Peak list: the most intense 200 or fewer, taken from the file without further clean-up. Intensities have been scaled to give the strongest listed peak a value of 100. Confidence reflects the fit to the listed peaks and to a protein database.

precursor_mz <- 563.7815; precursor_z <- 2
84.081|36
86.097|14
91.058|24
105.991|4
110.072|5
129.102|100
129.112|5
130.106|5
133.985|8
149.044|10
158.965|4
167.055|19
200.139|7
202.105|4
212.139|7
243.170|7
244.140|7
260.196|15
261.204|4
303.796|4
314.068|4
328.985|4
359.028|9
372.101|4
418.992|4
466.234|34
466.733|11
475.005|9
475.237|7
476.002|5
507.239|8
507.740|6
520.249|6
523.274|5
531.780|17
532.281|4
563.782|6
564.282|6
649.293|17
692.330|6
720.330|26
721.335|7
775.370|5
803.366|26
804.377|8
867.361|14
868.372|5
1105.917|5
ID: SRFEEAM(ox)KL
Confidence in the match: 99%
Modified residues: oxidation on M7; Calculated monoisotopic mass: 1125.5488 Da; Mass error: -0.4 ppm; Matched intensity: 42%; Backbone bonds with an ion: 5 of 8; Protein's organism: Homo sapiens; Precursor neutral mass: 1125.548 Da
Fragment ions: 84.081 = immonium K-NH3 | 86.097 = immonium L/I | 129.112 = immonium R | 243.170 = y(2)-NH3 | 244.140 = b(2) | 260.196 = y(2) | 520.249 = b(4) | 531.780 = precursor-CH4SO²⁺ | 532.281 = precursor-CH4SO²⁺ M+1 | 563.782 = precursor²⁺ | 564.282 = precursor²⁺ M+1 | 649.293 = b(5) | 692.330 = a(6) | 720.330 = b(6) | 721.335 = b(6) M+1 | 803.366 = b(7)-CH4SO | 804.377 = b(7)-CH4SO M+1 | 867.361 = b(7) | 868.372 = b(7) M+1

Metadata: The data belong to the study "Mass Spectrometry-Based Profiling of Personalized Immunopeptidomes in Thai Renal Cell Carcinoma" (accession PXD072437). The origin of the sample is Homo sapiens. Experimental condition: material: kidney tumour tissue; clinical group: renal cell carcinoma; extract: HLA class I immunopeptides (W6/32 immunoprecipitation); fraction: 3. These are peptides measured without any protease digest. Instrument: Q Exactive HF.